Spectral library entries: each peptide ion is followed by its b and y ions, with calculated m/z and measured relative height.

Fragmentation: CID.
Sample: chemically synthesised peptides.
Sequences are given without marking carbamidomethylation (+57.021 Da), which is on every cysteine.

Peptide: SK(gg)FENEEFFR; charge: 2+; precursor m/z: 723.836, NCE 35
-----
322.187 100 y2+
330.177 180 b2+
469.256 200 y3+
477.246 170 b3+
598.298 200 y4+
606.288 80 b4+
680.320 80 y9++
727.341 30 y5+
841.384 270 y6+
849.374 50 b6+
970.427 350 y7+
978.416 60 b7+
1117.495 1000 y8+
1125.485 60 b8+
1272.553 60 b9+
-----

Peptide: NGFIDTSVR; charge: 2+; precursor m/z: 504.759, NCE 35
-----
172.072 30 b2+
175.119 20 y1+
274.187 50 y2+
319.140 680 b3+
345.693 10 y6++
361.219 60 y3+
419.227 50 y7++
432.224 210 b4+
447.738 50 y8++
462.267 100 y4+
547.251 30 b5+
577.294 550 y5+
648.299 10 b6+
690.378 1000 y6+
837.446 110 y7+
894.468 10 y8+
-----

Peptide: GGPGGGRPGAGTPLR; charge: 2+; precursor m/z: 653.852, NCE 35
-----
212.103 10 b3+
269.124 30 b4+
326.146 40 b5+
383.167 60 b6+
385.256 100 y3+
461.728 20 b12++
462.772 30 y9++
486.303 40 y4+
491.283 40 y10++
510.254 30 b13++
519.794 10 y11++
539.268 430 b7+
543.325 70 y5+
548.305 30 y12++
566.797 110 b14++
596.831 100 y13++
614.362 50 y6+
625.342 70 y14++
636.321 300 b8+
671.383 40 y7+
693.343 20 b9+
764.380 60 b10+
768.436 1000 y8+
821.401 60 b11+
922.449 280 b12+
981.559 30 y10+
1019.502 10 b13+
1132.586 370 b14+
-----

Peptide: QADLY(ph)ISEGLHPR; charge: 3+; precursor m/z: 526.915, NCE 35
-----
175.119 40 y1+
200.103 20 b2+
205.119 30 y3++
261.661 20 y4++
272.172 130 y2+
290.172 120 y5++
315.130 30 b3+
354.693 90 y6++
398.209 220 y7++
409.231 70 y3+
428.214 50 b4+
454.751 600 y8++
522.315 40 y4+
576.266 1000 y9++
579.336 60 y5+
632.808 300 y10++
654.287 190 b11++
671.244 30 b5+
690.321 300 y11++
702.813 60 b12++
708.379 30 y6+
725.840 110 y12++
784.328 20 b6+
795.411 20 y7+
908.495 10 y8+
-----

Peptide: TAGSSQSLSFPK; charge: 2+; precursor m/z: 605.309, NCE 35
-----
173.092 49 b2+
230.114 49 b3+
244.166 1000 y2+
317.146 98 b4+
391.234 659 y3+
404.178 37 b5+
447.240 61 y8++
478.266 695 y4+
490.756 61 y9++
519.267 378 y10++
532.236 134 b6+
554.785 219 y11++
591.350 268 y5+
619.268 61 b7+
678.382 378 y6+
732.352 207 b8+
806.441 268 y7+
819.384 232 b9+
893.473 451 y8+
966.453 610 b10+
980.505 122 y9+
1037.526 866 y10+
1063.505 85 b11+
-----

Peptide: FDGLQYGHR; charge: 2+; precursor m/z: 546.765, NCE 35
-----
175.119 50 y1+
263.103 70 b2+
312.178 60 y2+
320.124 150 b3+
330.664 30 y5++
369.199 280 y3+
387.206 120 y6++
415.717 1000 y7++
433.208 50 b4+
473.230 170 y8++
532.263 420 y4+
561.267 40 b5+
660.321 490 y5+
724.330 50 b6+
773.405 40 y6+
781.352 20 b7+
830.427 170 y7+
918.410 90 b8+
945.454 30 y8+
-----

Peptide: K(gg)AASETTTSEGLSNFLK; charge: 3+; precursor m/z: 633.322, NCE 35
-----
204.136 10 y3++
260.197 80 y2+
261.158 50 y4++
301.151 10 b5++
314.182 40 b2+
351.674 10 b6++
361.216 20 y6++
385.219 40 b3+
389.727 30 y7++
402.198 30 b7++
407.265 150 y3+
452.722 100 b8++
454.248 50 y8++
472.251 50 b4+
496.238 110 b9++
497.764 100 y9++
521.308 470 y4+
548.288 210 y10++
560.759 450 b10++
589.270 440 b11++
598.812 100 y11++
601.294 150 b5+
608.340 880 y5+
645.812 220 b12++
649.335 20 y12++
689.328 290 b13++
702.342 90 b6+
713.857 50 y13++
721.424 300 y6+
746.350 120 b14++
757.373 30 y14++
778.446 1000 y7+
792.891 30 y15++
803.389 140 b7+
819.884 360 b15++
828.410 70 y16++
876.426 610 b16++
904.437 130 b8+
907.488 280 y8+
991.469 40 b9+
994.520 150 y9+
1095.568 40 y10+
1120.512 10 b10+
1177.533 30 b11+
-----

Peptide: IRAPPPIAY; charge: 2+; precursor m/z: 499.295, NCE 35
-----
182.081 140 y1+
253.118 220 y2+
270.192 10 b2+
316.698 70 b6++
341.230 20 b3+
373.240 120 b7++
408.758 1000 b8++
438.282 10 b4+
560.308 10 y5+
657.361 20 y6+
728.398 20 y7+
745.472 420 b7+
816.509 250 b8+
-----

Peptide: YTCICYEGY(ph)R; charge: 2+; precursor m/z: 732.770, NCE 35
-----
265.118 80 b2+
384.142 40 y5++
418.149 100 y2+
425.149 210 b3+
464.157 40 y6++
475.170 400 y3+
520.699 90 y7++
538.233 140 b4+
600.714 1000 y8++
604.213 260 y4+
651.238 280 y9++
698.264 260 b5+
767.276 340 y5+
861.327 80 b6+
927.307 920 y6+
990.370 90 b7+
1040.391 400 y7+
1047.391 50 b8+
1200.421 220 y8+
1290.421 10 b9+
1301.469 10 y9+
-----

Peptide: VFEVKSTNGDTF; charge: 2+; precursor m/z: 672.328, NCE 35
-----
247.144 410 b2+
267.134 210 y2+
376.187 460 b3+
382.161 20 y3+
439.182 40 y4+
475.255 460 b4+
539.264 60 b10++
549.259 70 y10++
553.225 170 y5+
589.788 1000 b11++
603.350 160 b5+
622.793 150 y11++
654.273 390 y6+
690.382 80 b6+
741.305 330 y7+
791.430 200 b7+
869.400 630 y8+
905.473 280 b8+
962.494 70 b9+
968.468 440 y9+
1077.521 350 b10+
1097.511 640 y10+
1178.569 110 b11+
1244.579 20 y11+
-----

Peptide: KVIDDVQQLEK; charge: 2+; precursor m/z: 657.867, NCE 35
-----
228.171 80 b2+
276.155 70 y2+
323.182 80 y5++
341.255 100 b3+
389.239 80 y3+
399.721 20 b7++
456.282 330 b4+
463.751 20 b8++
517.298 110 y4+
520.293 20 b9++
544.285 20 y9++
571.309 200 b5+
584.814 20 b10++
593.819 20 y10++
645.357 150 y5+
670.377 70 b6+
744.425 340 y6+
798.436 100 b7+
859.452 620 y7+
926.494 120 b8+
974.479 520 y8+
1039.578 140 b9+
1087.563 1000 y9+
1168.621 180 b10+
1186.631 440 y10+
-----

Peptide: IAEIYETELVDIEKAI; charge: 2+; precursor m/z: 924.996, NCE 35
-----
314.171 70 b3+
331.234 120 y3+
427.255 80 b4+
460.277 140 y4+
515.295 20 y9++
565.819 20 y10++
573.361 130 y5+
590.318 30 b5+
630.340 20 y11++
688.388 550 y6+
711.872 10 y12++
719.361 100 b6+
768.414 20 y13++
787.456 240 y7+
820.409 70 b7+
823.930 200 b14++
832.935 60 y14++
859.448 1000 b15++
868.454 160 y15++
900.540 210 y8+
949.451 190 b8+
1029.583 130 y9+
1062.535 240 b9+
1130.630 200 y10+
1161.604 680 b10+
1259.673 160 y11+
1276.631 230 b11+
1389.715 300 b12+
1422.736 260 y12+
1518.757 390 b13+
1535.820 50 y13+
1646.852 60 b14+
1664.863 20 y14+
1717.889 20 b15+
-----

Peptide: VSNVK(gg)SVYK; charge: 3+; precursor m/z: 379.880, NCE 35
-----
147.113 70 y1+
187.108 150 b2+
205.126 10 y3++
248.642 40 y4++
301.151 180 b3+
310.176 320 y2+
321.682 330 b5++
365.198 80 b6++
369.711 570 y5++
400.219 430 b4+
409.245 160 y3+
414.732 80 b7++
419.245 120 y6++
476.267 510 y7++
496.277 1000 y4+
519.783 710 y8++
642.357 20 b5+
729.389 30 b6+
738.414 90 y5+
828.457 10 b7+
837.483 20 y6+
-----